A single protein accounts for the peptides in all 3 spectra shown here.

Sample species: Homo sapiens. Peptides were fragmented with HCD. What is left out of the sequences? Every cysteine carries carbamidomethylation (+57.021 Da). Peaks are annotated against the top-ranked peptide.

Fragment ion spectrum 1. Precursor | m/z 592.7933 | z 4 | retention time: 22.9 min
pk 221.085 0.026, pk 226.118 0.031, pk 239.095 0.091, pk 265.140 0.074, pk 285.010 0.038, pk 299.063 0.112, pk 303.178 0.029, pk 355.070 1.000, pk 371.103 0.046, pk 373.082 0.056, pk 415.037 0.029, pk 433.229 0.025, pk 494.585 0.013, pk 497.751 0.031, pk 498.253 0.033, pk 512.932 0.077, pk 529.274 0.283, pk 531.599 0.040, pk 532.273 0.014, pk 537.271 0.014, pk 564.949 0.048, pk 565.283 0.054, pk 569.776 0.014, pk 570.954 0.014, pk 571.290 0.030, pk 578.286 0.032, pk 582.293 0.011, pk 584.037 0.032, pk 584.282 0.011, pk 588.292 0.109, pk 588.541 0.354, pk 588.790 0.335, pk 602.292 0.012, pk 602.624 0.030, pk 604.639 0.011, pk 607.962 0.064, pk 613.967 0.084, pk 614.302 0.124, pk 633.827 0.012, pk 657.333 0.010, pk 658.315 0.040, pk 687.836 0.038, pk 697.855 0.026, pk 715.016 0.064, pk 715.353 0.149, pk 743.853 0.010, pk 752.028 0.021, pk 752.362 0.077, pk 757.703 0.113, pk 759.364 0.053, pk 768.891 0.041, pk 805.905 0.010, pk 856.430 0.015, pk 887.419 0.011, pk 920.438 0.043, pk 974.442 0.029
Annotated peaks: 303.18 (y(3)), 529.27 (y(5)), 265.14 (y(5)++), 658.32 (y(6)), 759.36 (y(7)), 887.42 (y(8)), 974.44 (y(9)), 687.84 (y(13)++), 715.02 (y(20)+++), 757.70 (y(21)+++), 226.12 (b(2)), 752.36 (b(7)), 433.23 (b(8)++), 497.75 (b(9)++), 569.78 (b(11)++), 633.83 (b(12)++), 697.86 (b(13)++), 494.59 (b(14)+++), 537.27 (b(15)+++), 570.95 (b(16)+++), 920.44 (b(17)++), 613.97 (b(17)+++), 743.85 (y(14)-NH3++), 588.29 (precursor-H2O++++), 588.54 (precursor-NH3++++), 498.25 (int(PGTLE)), 588.79 (precursor-NH3++++ isotope), 614.30 (b(17)+++ isotope), 715.35 (y(20)+++ isotope)
Putative IDs: {"PQDRPGTLEGSKQSQTEPEGAR": "99%"}

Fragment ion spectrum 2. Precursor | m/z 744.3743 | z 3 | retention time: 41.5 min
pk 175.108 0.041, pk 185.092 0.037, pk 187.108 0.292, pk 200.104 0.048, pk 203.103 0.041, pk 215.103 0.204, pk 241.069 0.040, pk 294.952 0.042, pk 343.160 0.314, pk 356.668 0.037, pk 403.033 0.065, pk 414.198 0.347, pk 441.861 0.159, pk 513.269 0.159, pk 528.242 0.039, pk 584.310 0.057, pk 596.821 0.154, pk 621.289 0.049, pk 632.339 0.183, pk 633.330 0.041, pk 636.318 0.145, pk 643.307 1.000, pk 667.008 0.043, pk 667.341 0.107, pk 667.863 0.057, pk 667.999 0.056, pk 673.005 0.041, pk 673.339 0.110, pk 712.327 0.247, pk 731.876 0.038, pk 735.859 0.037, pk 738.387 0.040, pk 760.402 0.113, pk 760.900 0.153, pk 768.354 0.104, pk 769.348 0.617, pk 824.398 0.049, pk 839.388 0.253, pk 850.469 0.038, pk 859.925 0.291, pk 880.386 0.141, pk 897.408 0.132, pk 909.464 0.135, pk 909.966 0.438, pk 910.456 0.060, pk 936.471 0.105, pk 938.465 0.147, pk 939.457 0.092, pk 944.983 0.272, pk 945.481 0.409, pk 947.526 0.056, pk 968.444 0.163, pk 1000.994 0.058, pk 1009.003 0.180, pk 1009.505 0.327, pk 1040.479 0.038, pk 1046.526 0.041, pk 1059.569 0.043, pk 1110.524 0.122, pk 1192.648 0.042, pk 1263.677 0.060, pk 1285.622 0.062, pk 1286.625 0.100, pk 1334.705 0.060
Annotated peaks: 528.24 (y(5)), 712.33 (y(7)), 356.67 (y(7)++), 769.35 (y(8)), 897.41 (y(9)), 968.44 (y(10)), 1110.52 (y(12)), 824.40 (y(17)++), 859.93 (y(18)++), 909.46 (y(19)++), 944.98 (y(20)++), 1009.00 (y(21)++), 673.01 (y(21)+++), 215.10 (b(2)), 343.16 (b(3)), 414.20 (b(4)), 513.27 (b(5)), 584.31 (b(6)), 1192.65 (b(12)), 596.82 (b(12)++), 1263.68 (b(13)), 632.34 (b(13)++), 1334.71 (b(14)), 667.86 (b(14)++), 731.88 (b(15)++), 760.40 (b(16)++), 880.39 (y(9)-NH3), 936.47 (y(20)-NH3++), 187.11 (a(2)), 185.09 (int(PS)), 200.10 (int(QA)), 760.90 (b(16)++ isotope), 945.48 (y(20)++ isotope), 1009.51 (y(21)++ isotope)
Putative IDs: {"DVQAVASVHTLAAAQGPSGHLSD": "99%"}

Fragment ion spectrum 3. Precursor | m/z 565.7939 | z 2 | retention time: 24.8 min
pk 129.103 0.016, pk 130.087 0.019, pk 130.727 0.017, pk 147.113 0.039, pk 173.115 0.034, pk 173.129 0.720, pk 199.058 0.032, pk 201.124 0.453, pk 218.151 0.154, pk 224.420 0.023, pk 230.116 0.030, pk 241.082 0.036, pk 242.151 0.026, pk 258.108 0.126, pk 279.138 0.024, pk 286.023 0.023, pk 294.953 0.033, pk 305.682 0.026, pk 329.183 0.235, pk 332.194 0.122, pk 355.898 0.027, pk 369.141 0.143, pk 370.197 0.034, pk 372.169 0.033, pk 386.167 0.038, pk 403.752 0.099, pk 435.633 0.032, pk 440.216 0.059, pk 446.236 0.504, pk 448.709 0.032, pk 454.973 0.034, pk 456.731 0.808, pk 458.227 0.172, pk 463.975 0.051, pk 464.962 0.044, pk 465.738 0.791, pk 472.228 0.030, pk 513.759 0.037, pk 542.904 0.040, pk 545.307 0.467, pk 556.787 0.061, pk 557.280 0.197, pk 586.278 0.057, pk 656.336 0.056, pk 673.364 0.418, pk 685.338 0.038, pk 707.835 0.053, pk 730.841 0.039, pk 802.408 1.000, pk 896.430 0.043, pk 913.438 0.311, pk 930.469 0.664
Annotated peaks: 147.11 (y(1)), 218.15 (y(2)), 332.19 (y(3)), 446.24 (y(4)), 545.31 (y(5)), 673.36 (y(6)), 802.41 (y(7)), 930.47 (y(8)), 465.74 (y(8)++), 201.12 (b(2)), 329.18 (b(3)), 458.23 (b(4)), 913.44 (b(8)), 129.10 (y(1)-H2O), 130.09 (y(1)-NH3), 656.34 (y(6)-NH3), 456.73 (y(8)-H2O++), 440.22 (b(4)-H2O), 173.13 (a(2)), 556.79 (precursor-H2O++), 557.28 (precursor-NH3++), 230.12 (int(QE-CO)), 242.15 (int(LQ)), 258.11 (int(QE)), 386.17 (int(QEQ))
Putative IDs: {"SLQEQVNNAK": "99%"}

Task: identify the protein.
Probable G-protein coupled receptor 156 (GPR156, Q8NFN8).

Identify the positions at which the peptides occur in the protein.
SLQEQVNNAK (371-380), DVQAVASVHTLAAAQGPSGHLSD (409-431), PQDRPGTLEGSKQSQTEPEGAR (668-689).

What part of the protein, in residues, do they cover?
That is 55 of 814 residues, so 7%.